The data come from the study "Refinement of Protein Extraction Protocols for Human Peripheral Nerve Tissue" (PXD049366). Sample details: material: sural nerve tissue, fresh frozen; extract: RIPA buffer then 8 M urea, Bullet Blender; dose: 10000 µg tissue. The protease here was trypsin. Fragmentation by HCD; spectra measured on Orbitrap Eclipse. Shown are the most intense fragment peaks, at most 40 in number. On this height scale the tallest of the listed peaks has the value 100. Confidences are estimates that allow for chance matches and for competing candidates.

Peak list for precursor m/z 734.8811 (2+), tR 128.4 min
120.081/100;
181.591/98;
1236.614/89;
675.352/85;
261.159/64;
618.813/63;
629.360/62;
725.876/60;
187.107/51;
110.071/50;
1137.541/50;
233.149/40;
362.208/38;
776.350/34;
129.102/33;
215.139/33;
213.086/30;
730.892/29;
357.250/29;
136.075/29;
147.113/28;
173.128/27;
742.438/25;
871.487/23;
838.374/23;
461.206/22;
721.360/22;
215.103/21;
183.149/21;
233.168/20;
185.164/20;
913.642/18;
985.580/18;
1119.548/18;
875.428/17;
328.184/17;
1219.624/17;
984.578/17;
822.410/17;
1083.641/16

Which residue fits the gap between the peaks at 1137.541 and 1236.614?
A gap of 99.073 fits valine (V), residue mass 99.068.

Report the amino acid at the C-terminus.
The residue is threonine (T).

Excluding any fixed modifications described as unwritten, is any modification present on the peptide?
The answer is no.

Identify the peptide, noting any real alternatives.
FLTPDFTSLDVLT 99%

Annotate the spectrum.
imm. F = 120.08, int DV-CO = 187.11, int PD = 213.09, int DV = 215.10, y2-H2O = 215.14, y2 = 233.15, a2 = 233.17, b2 = 261.16, int LDV = 328.18, b3 = 362.21, int TPDF = 461.21, y6-H2O = 629.36, b6 = 721.36, precursor-H2O^2 = 725.88, b7 = 822.41, b10-H2O = 1119.55, b10 = 1137.54, b11 = 1236.61